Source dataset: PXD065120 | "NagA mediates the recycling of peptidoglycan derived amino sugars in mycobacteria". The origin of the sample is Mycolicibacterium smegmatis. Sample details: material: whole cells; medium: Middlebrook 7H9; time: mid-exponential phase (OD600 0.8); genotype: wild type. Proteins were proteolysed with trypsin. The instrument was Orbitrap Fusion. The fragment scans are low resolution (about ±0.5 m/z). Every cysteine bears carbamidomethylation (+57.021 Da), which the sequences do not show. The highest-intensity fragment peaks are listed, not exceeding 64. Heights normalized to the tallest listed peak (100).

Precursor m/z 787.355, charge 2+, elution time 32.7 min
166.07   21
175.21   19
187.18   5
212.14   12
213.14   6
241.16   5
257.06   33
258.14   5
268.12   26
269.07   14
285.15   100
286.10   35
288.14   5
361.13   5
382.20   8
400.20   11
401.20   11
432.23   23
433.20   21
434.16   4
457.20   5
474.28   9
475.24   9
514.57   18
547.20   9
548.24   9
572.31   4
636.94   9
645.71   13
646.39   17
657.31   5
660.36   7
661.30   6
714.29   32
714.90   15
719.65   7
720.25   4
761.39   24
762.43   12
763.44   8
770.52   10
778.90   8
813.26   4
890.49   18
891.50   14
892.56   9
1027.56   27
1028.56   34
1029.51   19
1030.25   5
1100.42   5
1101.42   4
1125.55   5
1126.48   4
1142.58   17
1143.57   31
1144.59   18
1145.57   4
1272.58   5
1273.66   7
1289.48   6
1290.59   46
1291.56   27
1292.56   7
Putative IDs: {"FHFDHETGEIGER": 0.99}
Modified residues: none
Monoisotopic mass: 1572.6957 Da
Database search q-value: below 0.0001
From protein: Broad-specificity linear acyl-CoA dehydrogenase FadE5 (fadE5, Q3L887)
Position in protein: 235-247
Protein's organism: Mycolicibacterium smegmatis
Measured neutral mass: 1572.695 Da
Order not fixed by the main ion series: G8-E9, G11-E12
Annotation: 175.21 = y1, 361.13 = y3, 474.28 = y4, 660.36 = y6, 761.39 = y7, 890.49 = y8, 1027.56 = y9, 514.57 = y9 2+, 1142.58 = y10, 714.29 = y12 2+, 285.15 = b2, 432.23 = b3, 547.20 = b4, 813.26 = b6, 1100.42 = b9, 457.20 = y4-NH3, 1125.55 = y10-NH3, 1272.58 = y11-NH3, 268.12 = b2-NH3, 257.06 = a2, 762.43 = y7 13C, 1101.42 = b9 13C, 1126.48 = y10-NH3 13C